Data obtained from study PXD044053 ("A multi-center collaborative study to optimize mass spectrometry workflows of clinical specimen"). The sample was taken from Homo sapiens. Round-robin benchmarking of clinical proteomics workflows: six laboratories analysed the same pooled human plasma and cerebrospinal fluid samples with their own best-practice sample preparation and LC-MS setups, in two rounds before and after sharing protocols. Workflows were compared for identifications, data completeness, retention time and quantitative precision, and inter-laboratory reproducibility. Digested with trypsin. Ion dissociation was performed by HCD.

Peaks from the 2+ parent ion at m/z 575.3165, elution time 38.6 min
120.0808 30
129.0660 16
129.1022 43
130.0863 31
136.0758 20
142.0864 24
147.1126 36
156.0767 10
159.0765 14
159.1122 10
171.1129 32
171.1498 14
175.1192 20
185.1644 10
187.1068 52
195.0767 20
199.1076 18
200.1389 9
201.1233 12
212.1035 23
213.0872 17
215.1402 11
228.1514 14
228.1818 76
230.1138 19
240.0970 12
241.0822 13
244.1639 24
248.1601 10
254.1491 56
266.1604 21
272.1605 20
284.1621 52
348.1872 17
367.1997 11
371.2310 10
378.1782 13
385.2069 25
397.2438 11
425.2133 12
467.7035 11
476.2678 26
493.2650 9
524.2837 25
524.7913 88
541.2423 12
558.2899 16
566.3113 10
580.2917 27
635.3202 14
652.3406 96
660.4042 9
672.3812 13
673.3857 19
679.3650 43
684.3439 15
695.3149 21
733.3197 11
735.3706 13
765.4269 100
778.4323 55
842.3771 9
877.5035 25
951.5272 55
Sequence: TPK(cm)IQVYSR
Confidence: 75%
Ion assignments:
136.0758: immonium Y
171.1129: a(2)+
175.1192: y(1)+
199.1076: b(2)+
367.1997: b(3)-H2O+
385.2069: b(3)+
397.2438: int(PK(cm)I)
425.2133: y(3)+
476.2678: y(7)++
524.2837: y(4)+
524.7913: y(8)++
566.3113: p-H2O++
635.3202: y(5)-NH3+
652.3406: y(5)+
765.4269: y(6)+
951.5272: y(7)+